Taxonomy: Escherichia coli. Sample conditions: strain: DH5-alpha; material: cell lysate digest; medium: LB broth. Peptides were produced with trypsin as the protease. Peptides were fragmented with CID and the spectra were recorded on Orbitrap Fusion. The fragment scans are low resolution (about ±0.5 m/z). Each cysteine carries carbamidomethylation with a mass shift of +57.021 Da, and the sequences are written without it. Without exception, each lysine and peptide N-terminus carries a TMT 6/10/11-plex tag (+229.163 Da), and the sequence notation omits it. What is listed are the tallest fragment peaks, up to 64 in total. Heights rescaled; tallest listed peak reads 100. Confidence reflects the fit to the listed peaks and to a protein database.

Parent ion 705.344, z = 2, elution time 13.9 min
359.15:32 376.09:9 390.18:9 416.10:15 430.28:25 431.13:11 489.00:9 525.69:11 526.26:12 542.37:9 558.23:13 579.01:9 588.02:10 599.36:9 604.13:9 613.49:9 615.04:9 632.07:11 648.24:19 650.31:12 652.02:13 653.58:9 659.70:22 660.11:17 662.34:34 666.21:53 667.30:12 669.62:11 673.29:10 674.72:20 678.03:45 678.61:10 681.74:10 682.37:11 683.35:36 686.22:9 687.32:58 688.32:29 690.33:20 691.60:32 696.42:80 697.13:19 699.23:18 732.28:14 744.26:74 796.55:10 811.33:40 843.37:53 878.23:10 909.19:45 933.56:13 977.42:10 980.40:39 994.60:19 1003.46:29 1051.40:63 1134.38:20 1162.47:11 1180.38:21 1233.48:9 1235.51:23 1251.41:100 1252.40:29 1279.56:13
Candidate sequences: {"EAAGGEVCMTR": "99%"}
Modified residues: only the fixed ones
Explained intensity: 40%
Bond coverage: 9 of 10
Source protein: 3-deoxy-manno-octulosonate cytidylyltransferase (kdsB, Q8XDG6)
Taxon: Escherichia coli
Peptide ends: one end was not made by the enzyme
Labelled peaks: 359.15 = b1, 430.28 = b2, 526.26 = y10 2+, 558.23 = b4, 648.24 = y5-H2O, 666.21 = y5, 667.30 = y5 iso1, 696.42 = p-H2O 2+, 744.26 = b6, 843.37 = b7, 909.19 = y8, 980.40 = y9, 1003.46 = b8, 1051.40 = y10, 1134.38 = b9, 1235.51 = b10